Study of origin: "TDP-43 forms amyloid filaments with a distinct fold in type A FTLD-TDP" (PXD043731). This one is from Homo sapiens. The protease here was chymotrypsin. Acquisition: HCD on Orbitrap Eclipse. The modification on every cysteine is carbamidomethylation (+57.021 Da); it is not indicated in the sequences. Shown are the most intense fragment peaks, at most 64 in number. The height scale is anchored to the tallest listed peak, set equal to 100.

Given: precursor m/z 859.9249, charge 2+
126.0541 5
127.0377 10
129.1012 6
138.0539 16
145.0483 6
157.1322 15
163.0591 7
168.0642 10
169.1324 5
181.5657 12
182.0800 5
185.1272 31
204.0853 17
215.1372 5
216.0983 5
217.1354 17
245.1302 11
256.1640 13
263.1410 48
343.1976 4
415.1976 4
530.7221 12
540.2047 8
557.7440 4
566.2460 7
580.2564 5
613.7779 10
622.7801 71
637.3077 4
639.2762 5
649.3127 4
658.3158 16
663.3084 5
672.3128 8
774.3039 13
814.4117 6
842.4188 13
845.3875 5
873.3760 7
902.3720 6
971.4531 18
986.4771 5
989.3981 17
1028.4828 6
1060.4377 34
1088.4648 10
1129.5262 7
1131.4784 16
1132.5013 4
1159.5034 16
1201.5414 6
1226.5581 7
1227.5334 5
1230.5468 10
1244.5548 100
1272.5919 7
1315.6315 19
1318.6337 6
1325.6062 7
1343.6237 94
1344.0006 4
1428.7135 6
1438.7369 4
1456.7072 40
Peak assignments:
1244.55	b12
1343.62	b13
622.78	b12²⁺
263.14	y2
1456.71	b14
185.13	b2
1315.63	a13
971.45	b9
157.13	a2
842.42	b8
256.16	b3
245.13	y2-H2O
613.78	b12-H2O²⁺
672.31	b13²⁺
1129.53	b11
1325.61	b13-H2O
1226.56	b12-H2O
1028.48	b10
1428.71	a14
663.31	b13-H2O²⁺
1227.53	b12-NH3
216.10	internal-SQ
343.20	b4
Best match: LAASQSFHEGTDVIML (very strong, 99%)
Formula: C75H119N19O25S; Calculated monoisotopic mass: 1717.8345 Da; Share of listed intensity explained: 60%; Backbone bonds with an ion: 10 of 15; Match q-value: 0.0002; Source protein: AP-3 complex subunit delta-1 (AP3D1, O14617); Taxon: Homo sapiens; Observed mass: 1717.835 Da